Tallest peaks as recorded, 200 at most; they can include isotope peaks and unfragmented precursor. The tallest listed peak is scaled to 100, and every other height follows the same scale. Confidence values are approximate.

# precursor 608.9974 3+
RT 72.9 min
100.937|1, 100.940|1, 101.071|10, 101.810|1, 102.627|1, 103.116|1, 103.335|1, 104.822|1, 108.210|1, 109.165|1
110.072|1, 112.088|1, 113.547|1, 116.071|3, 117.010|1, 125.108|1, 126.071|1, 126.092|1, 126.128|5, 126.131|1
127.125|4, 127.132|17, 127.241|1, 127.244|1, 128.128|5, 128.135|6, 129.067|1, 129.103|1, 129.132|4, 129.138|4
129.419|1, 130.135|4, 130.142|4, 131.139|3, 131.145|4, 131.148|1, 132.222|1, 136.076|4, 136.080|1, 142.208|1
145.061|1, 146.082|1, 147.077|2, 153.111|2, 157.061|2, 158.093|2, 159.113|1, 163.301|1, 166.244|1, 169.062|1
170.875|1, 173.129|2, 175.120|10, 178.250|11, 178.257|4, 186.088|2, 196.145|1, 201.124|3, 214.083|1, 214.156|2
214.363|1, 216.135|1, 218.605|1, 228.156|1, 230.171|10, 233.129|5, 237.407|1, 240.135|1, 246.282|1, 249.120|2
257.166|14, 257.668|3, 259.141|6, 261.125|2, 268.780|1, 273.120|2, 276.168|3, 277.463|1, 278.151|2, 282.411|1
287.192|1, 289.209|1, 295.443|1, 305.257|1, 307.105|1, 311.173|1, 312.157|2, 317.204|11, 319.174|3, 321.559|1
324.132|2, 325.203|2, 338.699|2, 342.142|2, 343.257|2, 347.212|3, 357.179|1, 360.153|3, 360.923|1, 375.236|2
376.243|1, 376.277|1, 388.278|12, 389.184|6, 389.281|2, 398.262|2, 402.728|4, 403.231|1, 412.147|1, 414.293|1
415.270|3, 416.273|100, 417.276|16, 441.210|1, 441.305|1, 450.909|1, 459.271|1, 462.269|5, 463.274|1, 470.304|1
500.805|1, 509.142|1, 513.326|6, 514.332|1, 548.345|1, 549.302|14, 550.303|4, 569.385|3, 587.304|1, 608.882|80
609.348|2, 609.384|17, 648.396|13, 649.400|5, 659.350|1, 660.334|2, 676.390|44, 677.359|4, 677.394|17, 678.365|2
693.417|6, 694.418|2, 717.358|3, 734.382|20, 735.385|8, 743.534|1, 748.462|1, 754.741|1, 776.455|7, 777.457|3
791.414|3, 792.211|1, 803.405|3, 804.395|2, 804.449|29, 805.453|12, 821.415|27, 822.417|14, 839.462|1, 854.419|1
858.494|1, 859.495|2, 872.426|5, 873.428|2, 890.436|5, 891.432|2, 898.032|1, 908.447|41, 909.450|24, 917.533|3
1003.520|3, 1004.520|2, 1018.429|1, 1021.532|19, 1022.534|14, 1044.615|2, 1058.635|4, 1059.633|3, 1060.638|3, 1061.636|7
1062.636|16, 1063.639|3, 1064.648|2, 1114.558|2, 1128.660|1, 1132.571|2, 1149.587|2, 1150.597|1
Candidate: (tmt)-SVPYQLSSGQSSVTR (confidence 99%)
Elemental formula: C75[13C]4H130N21[15N]O27; Monoisotopic mass: 1823.9580 Da; Intensity explained: 68%; Organism: Desulfitobacterium hafniense; Stretches of unproven order: none
Peak annotations:
immonium Q: 101.071
immonium R-NH3: 112.088
reporter: 126.128
reporter: 126.131
reporter: 127.125
reporter: 127.132
reporter: 128.128
reporter: 128.135
reporter: 129.132
reporter: 129.138
reporter: 130.135
reporter: 130.142
reporter: 131.139
reporter: 131.145
reporter: 131.148
immonium Y: 136.076
int. SG: 145.061
y1-NH3: 158.093
int. LS-CO: 173.129
y1: 175.120
int. GQ: 186.088
int. LS: 201.124
tag ion: 230.171
int. PY-CO: 233.129
y2-NH3: 259.141
int. PY: 261.125
int. SGQ: 273.120
y2: 276.168
a1: 289.209
b1: 317.204
int. SSGQ: 360.153
y3: 375.236
a2: 388.278
int. PYQ: 389.184
a2 isotope: 389.281
b2-H2O: 398.262
b2: 416.273
b2 isotope: 417.276
y4: 462.269
y4 isotope: 463.274
b3: 513.326
b3 isotope: 514.332
y5: 549.302
y5 isotope: 550.303
a4: 648.396
a4 isotope: 649.400
y6-H2O: 659.350
y6-NH3: 660.334
b4: 676.390
y6: 677.359
b4 isotope: 677.394
y6 isotope: 678.365
y7-NH3: 717.358
y7: 734.382
y7 isotope: 735.385
a5: 776.455
a5 isotope: 777.457
y8-H2O: 803.405
y8-NH3: 804.395
b5: 804.449
b5 isotope: 805.453
y8: 821.415
y8 isotope: 822.417
y9-H2O: 890.436
y9-H2O isotope: 891.432
y9: 908.447
y9 isotope: 909.450
b6: 917.533
y10-H2O: 1003.520
y10-H2O isotope: 1004.520
y10: 1021.532
y10 isotope: 1022.534
y11-NH3: 1132.571
y11: 1149.587
y11 isotope: 1150.597

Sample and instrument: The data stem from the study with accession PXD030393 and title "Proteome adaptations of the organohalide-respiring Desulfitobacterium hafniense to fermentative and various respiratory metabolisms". Organism of origin: Desulfitobacterium hafniense DCB-2. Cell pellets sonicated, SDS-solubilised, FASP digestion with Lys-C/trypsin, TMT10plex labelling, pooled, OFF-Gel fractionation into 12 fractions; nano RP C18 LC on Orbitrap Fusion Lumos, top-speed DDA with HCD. Sample conditions: strain: DCB-2; material: cells; extract: OFF-Gel peptide fraction; fraction: 08. Digestion protease: trypsin. Instrument: Orbitrap Fusion Lumos (fragmentation by HCD).